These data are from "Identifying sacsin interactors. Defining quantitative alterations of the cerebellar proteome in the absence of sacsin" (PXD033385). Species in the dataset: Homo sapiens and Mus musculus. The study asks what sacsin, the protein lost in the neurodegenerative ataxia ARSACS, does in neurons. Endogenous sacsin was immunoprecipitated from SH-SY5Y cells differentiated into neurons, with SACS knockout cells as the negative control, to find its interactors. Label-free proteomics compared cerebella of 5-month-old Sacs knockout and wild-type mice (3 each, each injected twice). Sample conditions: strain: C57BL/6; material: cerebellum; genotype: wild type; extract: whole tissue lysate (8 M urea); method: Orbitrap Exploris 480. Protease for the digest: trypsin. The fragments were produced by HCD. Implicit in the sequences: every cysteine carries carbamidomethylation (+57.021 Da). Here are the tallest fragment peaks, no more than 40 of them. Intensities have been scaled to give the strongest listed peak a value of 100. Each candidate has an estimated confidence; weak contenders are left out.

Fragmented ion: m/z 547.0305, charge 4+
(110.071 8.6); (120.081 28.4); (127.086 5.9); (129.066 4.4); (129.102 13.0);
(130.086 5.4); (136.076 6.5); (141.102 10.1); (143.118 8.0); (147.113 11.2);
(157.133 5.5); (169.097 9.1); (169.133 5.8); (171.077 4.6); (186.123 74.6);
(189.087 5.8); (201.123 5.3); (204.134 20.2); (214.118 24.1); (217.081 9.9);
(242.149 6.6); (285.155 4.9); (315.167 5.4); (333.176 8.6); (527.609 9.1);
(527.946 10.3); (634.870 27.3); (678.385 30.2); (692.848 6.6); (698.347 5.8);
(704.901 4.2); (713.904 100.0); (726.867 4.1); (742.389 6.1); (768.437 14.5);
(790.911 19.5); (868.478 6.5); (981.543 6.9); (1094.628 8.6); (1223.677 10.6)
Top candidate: TDLAGFPVDYHTHLDSLRK
Posterior probability: 90%
Molecular formula: C98H149N27O30; Precursor mass error: -1.6 ppm; Backbone bonds with an ion: 5 of 18; From protein: Serine/threonine-protein kinase PAK 5 (Pak5, Q8C015); Location: 190-208; Order not fixed by the main ion series: T1-D2, L3-F6, D9-R18
Fragment annotation: y1 147.11 | y11^2+ 692.85 | y12^2+ 742.39 | y13^2+ 790.91 | y13^3+ 527.61 | b2 217.08 | y1-H2O 129.10 | y1-NH3 130.09 | a2 189.09 | int LAG 242.15 | imm. H 110.07 | imm. F 120.08 | imm. Y 136.08 | y13^3+ isotope 527.95